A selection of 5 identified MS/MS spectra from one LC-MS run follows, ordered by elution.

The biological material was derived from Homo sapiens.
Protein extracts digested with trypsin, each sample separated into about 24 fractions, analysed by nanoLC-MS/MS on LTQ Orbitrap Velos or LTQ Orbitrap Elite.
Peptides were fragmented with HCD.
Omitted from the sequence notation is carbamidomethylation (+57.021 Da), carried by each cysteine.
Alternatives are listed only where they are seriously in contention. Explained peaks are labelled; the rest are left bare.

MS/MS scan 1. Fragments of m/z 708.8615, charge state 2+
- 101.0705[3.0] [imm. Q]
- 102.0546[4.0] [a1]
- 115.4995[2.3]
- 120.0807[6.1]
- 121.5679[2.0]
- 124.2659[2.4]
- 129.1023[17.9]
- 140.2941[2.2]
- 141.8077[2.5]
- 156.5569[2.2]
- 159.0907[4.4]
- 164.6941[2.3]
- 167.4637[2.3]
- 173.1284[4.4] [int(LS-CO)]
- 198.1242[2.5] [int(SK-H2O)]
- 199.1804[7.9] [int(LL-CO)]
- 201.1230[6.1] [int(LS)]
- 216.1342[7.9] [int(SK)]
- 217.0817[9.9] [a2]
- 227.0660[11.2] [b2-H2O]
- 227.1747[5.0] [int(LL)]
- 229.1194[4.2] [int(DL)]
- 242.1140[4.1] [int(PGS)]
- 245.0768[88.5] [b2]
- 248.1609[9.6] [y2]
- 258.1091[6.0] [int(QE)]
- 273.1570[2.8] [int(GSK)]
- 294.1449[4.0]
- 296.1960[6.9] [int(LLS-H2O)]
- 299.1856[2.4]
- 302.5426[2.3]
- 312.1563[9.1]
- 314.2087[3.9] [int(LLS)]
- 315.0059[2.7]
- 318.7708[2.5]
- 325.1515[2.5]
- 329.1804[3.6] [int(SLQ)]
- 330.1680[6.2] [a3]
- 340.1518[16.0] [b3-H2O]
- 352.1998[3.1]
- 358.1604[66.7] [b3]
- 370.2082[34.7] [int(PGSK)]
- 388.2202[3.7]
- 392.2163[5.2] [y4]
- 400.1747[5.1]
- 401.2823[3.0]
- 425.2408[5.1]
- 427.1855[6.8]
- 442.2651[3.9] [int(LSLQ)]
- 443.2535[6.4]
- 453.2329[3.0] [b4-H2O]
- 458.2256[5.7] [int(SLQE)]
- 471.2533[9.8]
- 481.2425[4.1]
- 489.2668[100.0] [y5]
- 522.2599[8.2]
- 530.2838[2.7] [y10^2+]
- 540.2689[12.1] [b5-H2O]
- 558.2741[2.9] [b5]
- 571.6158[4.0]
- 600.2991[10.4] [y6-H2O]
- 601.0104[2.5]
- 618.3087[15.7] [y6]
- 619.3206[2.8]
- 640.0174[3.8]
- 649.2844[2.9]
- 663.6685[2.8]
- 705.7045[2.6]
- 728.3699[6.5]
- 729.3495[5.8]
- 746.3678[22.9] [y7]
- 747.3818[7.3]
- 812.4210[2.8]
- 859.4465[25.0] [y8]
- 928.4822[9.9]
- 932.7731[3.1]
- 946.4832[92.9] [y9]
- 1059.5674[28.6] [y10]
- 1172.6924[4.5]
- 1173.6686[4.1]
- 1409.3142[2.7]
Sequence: EDLLSLQEPGSKT (99%)
Mass error: -4.2 ppm; Share of listed intensity explained: 77%

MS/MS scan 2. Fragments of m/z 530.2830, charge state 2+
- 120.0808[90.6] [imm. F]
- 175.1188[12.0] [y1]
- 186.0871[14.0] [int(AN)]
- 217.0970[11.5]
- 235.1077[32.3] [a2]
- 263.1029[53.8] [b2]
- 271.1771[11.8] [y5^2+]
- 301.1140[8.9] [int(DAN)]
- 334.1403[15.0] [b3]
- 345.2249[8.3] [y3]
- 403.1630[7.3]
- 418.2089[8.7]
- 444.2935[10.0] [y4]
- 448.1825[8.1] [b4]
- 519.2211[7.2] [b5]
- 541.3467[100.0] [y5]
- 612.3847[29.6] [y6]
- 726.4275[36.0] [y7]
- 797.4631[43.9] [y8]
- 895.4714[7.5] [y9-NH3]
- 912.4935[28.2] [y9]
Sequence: FDANAPVAVR (99%)
Mass error: +0.5 ppm; Share of listed intensity explained: 95%

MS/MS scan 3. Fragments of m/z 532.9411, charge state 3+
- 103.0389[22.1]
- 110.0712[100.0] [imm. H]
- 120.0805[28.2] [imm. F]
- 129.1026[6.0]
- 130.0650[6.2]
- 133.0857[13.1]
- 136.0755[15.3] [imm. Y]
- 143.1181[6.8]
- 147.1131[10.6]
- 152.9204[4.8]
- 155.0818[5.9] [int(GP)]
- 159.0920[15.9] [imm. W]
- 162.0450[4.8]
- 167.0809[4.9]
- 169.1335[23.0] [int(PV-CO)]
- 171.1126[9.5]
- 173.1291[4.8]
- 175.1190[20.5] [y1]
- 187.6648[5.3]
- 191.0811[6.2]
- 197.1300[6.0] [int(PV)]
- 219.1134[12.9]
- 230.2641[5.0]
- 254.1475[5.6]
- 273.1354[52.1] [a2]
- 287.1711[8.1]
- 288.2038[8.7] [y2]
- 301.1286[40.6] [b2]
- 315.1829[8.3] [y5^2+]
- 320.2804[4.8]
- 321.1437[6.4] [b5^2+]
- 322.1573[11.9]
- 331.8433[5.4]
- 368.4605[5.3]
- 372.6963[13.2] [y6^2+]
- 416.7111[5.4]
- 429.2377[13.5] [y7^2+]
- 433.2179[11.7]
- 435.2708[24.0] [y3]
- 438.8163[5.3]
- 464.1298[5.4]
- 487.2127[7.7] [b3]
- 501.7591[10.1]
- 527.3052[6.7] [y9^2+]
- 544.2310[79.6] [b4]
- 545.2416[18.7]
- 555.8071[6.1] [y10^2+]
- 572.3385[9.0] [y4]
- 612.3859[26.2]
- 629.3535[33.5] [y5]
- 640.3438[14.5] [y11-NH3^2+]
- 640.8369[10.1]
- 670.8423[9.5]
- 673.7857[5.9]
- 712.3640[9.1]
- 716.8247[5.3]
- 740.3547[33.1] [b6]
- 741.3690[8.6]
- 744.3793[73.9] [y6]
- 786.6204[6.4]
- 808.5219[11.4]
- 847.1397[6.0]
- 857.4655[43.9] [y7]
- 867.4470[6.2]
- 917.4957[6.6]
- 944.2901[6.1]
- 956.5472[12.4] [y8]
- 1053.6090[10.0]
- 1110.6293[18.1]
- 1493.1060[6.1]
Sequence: HYWGPVIDGHFLR (99%)
Mass error: +1.1 ppm; Share of listed intensity explained: 65%

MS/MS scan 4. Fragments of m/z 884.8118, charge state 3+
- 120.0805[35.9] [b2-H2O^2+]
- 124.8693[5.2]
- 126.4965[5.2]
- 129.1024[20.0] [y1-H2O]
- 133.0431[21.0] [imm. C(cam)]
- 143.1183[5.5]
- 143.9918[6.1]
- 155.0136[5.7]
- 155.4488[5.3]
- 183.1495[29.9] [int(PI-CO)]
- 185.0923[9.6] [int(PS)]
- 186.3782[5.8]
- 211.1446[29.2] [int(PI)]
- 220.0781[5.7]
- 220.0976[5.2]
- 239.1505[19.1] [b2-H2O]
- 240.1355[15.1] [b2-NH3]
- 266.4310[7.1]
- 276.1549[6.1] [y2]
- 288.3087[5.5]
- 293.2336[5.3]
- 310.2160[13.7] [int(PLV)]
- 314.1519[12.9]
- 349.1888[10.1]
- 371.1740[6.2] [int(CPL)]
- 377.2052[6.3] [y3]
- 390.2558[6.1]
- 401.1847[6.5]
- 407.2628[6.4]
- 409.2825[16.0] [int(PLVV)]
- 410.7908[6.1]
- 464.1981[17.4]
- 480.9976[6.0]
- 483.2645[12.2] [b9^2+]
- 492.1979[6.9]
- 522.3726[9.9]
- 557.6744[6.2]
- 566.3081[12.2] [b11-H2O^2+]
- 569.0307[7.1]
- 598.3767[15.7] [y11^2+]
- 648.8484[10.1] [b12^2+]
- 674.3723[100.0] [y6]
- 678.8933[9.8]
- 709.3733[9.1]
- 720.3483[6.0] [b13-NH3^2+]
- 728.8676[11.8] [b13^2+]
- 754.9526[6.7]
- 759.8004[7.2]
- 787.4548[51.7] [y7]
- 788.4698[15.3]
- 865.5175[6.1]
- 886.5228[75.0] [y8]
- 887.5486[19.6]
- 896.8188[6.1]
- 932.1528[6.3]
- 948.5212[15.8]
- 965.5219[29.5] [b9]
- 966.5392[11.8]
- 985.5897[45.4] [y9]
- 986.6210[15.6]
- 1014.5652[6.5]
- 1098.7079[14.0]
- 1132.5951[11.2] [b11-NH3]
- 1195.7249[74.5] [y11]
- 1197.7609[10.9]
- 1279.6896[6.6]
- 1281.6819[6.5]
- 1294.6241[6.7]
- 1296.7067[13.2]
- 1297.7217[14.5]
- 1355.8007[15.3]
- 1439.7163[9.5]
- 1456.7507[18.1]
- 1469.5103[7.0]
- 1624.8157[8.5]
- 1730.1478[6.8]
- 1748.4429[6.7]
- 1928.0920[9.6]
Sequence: QKPIAQNNAPSFCPLVVLPSLTEK as its M+1 isotope (90%)
Share of listed intensity explained: 60%

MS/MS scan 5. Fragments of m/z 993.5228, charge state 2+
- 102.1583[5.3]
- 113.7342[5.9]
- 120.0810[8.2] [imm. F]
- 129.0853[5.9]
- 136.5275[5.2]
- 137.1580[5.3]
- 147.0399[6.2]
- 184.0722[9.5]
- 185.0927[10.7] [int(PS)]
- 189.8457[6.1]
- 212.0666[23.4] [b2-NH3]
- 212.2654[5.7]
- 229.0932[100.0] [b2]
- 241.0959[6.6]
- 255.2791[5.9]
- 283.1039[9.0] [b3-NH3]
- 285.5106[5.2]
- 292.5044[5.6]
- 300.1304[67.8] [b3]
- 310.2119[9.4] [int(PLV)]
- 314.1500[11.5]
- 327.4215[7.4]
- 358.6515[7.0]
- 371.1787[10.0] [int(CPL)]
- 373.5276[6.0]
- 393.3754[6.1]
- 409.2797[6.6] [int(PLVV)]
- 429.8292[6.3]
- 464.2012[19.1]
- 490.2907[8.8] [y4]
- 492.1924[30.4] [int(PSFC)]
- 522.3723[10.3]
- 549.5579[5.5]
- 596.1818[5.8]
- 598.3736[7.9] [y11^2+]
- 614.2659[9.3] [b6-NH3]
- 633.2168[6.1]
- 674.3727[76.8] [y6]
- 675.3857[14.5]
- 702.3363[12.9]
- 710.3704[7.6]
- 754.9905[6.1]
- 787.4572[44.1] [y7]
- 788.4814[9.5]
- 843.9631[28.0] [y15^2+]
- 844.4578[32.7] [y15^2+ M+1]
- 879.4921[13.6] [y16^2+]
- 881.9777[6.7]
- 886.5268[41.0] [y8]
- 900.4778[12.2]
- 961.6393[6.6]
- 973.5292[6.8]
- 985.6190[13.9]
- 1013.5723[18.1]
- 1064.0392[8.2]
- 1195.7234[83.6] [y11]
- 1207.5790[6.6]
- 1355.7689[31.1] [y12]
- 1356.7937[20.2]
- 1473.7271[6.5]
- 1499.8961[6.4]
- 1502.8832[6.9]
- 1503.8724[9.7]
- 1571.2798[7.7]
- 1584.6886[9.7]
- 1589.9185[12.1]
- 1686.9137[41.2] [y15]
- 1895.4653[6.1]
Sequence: NNAPSFCPLVVLPSLTEK (90%)
Mass error: +0.9 ppm; Share of listed intensity explained: 64%